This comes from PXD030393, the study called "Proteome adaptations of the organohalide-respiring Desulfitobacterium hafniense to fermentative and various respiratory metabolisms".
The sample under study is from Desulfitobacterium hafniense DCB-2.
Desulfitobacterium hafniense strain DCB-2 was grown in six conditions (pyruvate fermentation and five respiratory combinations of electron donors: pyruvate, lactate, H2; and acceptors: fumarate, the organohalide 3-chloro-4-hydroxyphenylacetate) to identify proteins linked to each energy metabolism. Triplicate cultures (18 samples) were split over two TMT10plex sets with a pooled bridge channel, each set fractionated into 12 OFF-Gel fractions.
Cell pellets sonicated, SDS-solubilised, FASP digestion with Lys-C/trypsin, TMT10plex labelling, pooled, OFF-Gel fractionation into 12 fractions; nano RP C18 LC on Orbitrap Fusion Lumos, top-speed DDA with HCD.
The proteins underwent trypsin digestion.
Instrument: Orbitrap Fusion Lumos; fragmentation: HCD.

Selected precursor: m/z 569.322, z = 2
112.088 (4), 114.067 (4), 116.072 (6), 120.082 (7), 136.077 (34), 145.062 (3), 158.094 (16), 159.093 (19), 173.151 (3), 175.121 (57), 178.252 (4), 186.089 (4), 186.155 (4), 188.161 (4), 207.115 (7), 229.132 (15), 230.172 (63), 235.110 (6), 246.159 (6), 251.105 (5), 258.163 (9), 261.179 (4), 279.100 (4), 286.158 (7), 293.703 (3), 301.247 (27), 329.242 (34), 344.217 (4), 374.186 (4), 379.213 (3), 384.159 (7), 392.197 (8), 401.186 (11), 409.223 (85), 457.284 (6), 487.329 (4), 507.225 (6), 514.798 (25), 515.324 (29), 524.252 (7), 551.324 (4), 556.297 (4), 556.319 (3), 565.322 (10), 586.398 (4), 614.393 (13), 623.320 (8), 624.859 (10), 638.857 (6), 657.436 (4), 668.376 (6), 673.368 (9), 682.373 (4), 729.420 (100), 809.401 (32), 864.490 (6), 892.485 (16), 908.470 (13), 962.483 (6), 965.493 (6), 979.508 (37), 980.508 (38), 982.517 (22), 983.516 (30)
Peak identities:
y1 +R	175.12
y2 +A	246.16
y3 +Y	409.22
y4 +D	524.25
y5 +V	623.32
y6 +W	809.40
b1 +(+229.16)-V	329.24
b2 +W	515.32
b3 +V	614.39
b4 +D	729.42
b5 +Y	892.49
y1-NH3	158.09
y2-NH3	229.13
y3-NH3	392.20
y4-NH3	507.23
a1	301.25
a2	487.33
a3	586.40
a5	864.49
int. YA-CO	207.12
int. YA	235.11
int. DY-CO	251.11
int. WV-CO	258.16
int. DY	279.10
int. WV	286.16
int. WVD	401.19
imm. R-NH3	112.09
imm. Y	136.08
imm. W	159.09
whole tag	230.17
Sequence: (+229.16)-VWVDYAR (99%)
Modifications: a TMT 6/10/11-plex tag on the N-terminus
Elemental formula: C51[13C]4H81N12[15N]O13
Calculated mass: 1136.6181 Da
Intensity explained: 68%
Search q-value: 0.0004
Source protein: LL-diaminopimelate aminotransferase (dapL, Q18T09)
Position in protein: 201-207
Protein's organism: Desulfitobacterium hafniense
Measured neutral mass: 1136.629 Da